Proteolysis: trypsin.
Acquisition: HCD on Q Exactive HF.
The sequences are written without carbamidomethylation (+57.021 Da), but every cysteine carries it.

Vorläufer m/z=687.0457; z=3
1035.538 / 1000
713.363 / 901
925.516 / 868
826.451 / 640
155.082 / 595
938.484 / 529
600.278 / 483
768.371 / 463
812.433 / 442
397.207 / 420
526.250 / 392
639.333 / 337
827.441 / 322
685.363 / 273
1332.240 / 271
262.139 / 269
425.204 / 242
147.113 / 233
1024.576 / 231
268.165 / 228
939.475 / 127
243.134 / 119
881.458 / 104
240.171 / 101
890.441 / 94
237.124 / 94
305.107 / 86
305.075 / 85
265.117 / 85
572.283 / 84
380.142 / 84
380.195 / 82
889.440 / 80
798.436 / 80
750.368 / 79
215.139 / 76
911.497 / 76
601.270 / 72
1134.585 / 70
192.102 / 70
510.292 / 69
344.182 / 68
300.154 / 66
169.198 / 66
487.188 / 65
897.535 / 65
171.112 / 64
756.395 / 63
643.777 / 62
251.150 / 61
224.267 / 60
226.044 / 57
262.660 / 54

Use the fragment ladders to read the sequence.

The precursor appears at m/z 687.0457 with charge 3+; its neutral mass is 2058.115 Da.

y series, read from the C-terminus, beginning at water plus a proton (19.018):
y1 147.113: +128.095 = K
y2 262.139: +115.026 = D
y3 425.204: +163.065 = Y
y4 526.250: +101.046 = T
y5 639.333: +113.083 = L/I
y6 768.371: +129.038 = E
y7 881.458: +113.087 = L/I
y8 938.484: +57.026 = G
y9 1035.538: +97.054 = P
Spacing between the final y ion and MH+: 1023.58 = an open gap

Take a proton (1.007) as the start and read the b series from the N-terminus:
b2 171.112: +170.105 = a mass that would fit A + V, or G + L/I
b 600.278: +429.166 = an open gap
b 713.363: +113.085 = L/I
b 826.451: +113.088 = L/I
b 925.516: +99.065 = V
b 1024.576: +99.060 = V

From these steps alone: <gap 170.105><gap 429.166>LLVVPGLELTYDK. Read L as L or I.

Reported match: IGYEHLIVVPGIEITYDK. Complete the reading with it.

- IG: calculated 170.106, observed 170.105
- YEH: calculated 429.165, observed 429.166
Whole peptide: calculated 2058.104 Da, measured 2058.115.

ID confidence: 0.99
Peaks accounted for:
- y1, 147.113
- y2, 262.139
- y3, 425.204
- y4, 526.250
- y5, 639.333
- y6, 768.371
- y7, 881.458
- y8, 938.484
- y9, 1035.538
- b2, 171.112
- b5, 600.278
- b6, 713.363
- b7, 826.451
- b8, 925.516
- b9, 1024.576
- y6-H2O, 750.368
- a5, 572.283
- a6, 685.363
- internal PG, 155.082
- internal IT, 215.139
- internal TY-CO, 237.124
- internal IE, 243.134
- internal HL, 251.150
- internal TY, 265.117
- internal PGI, 268.165
- internal GIE, 300.154
- internal EIT, 344.182
- internal TYD, 380.142
- internal EHL, 380.195
- internal PGIE, 397.207
- internal PGIEI, 510.292